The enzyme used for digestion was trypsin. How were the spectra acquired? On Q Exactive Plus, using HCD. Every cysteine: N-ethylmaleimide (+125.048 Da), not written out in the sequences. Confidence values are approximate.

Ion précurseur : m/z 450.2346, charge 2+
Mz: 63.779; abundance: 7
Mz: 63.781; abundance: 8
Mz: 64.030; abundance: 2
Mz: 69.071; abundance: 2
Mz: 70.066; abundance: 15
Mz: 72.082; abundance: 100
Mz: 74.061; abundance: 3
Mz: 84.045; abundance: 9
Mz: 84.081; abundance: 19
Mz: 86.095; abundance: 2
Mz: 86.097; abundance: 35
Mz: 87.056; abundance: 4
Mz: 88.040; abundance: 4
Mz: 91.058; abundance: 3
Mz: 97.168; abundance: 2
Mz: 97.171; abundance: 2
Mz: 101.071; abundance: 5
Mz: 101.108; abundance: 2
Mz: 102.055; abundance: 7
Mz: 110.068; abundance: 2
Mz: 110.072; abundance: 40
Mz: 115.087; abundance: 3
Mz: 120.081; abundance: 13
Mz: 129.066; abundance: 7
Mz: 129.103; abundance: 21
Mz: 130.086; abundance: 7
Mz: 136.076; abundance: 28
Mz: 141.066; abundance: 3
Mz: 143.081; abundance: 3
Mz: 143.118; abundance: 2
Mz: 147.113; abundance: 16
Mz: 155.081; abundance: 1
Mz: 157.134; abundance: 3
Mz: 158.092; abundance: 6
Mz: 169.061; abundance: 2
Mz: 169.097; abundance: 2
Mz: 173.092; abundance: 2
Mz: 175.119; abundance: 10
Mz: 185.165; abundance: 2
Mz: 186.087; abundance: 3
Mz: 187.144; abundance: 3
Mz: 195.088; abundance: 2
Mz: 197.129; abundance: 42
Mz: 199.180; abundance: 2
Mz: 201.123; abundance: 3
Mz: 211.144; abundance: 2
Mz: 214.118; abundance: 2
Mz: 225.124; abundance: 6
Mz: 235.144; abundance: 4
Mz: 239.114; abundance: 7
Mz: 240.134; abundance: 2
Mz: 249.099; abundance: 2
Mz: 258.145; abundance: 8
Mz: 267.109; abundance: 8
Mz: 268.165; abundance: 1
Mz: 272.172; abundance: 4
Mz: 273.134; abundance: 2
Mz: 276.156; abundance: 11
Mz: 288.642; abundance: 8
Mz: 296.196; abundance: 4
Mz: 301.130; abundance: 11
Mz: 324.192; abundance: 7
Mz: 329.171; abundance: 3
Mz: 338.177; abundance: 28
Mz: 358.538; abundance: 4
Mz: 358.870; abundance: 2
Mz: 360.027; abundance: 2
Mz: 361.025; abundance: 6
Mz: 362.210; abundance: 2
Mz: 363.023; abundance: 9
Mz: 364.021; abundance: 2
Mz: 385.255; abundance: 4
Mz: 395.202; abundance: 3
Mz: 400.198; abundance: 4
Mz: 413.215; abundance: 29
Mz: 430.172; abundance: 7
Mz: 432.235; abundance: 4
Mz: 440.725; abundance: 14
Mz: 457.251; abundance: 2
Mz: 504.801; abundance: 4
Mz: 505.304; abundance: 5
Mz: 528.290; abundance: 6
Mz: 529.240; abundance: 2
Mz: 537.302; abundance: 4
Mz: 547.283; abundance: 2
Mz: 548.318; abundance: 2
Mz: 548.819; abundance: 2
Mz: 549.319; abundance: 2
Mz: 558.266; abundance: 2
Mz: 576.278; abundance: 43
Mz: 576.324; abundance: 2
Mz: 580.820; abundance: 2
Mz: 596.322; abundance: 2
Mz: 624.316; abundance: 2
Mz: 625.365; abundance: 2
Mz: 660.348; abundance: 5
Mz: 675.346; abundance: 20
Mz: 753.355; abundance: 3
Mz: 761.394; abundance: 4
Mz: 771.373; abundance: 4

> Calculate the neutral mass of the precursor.
Taking the proton mass 1.00728 off the m/z and then multiplying by 2 gives 898.455 Da.

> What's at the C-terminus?
Lysine, written K.

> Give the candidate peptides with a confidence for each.
1) [-17.0265]-QIVYHEK: secure, 99%

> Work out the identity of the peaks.
  72.082 immonium V
  84.045 a_1
  84.081 immonium K-NH3
  86.097 immonium L/I
  101.071 immonium Q
  101.108 immonium K
  102.055 immonium E
  110.072 immonium H
  129.103 y_1-H2O
  130.086 y_1-NH3
  136.076 immonium Y
  147.113 y_1
  197.129 a_2
  225.124 b_2
  239.114 int HE-CO
  249.099 int HE-H2O
  258.145 y_2-H2O
  267.109 int HE
  273.134 int YH-CO
  276.156 y_2
  288.642 y_4++
  296.196 a_3
  301.130 int YH
  324.192 b_3
  329.171 y_5-H2O++
  338.177 y_5++
  395.202 y_3-H2O
  400.198 int VYH
  413.215 y_3
  430.172 int YHE
  529.240 int VYHE
  558.266 y_4-H2O
  576.278 y_4
  596.322 a_5
  624.316 b_5
  675.346 y_5
  753.355 b_6

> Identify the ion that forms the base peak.
The annotation at m/z 72.082 is immonium V, which stands for the immonium ion of valine.

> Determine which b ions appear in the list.
b2, b3, b5 and b6.

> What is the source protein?
Intermembrane lipid transfer protein Vps13 (Vps13, A1Z713), residues 2569 to 2575.

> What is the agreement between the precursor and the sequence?
-0.2 ppm, based on a calculated m/z of 450.2347.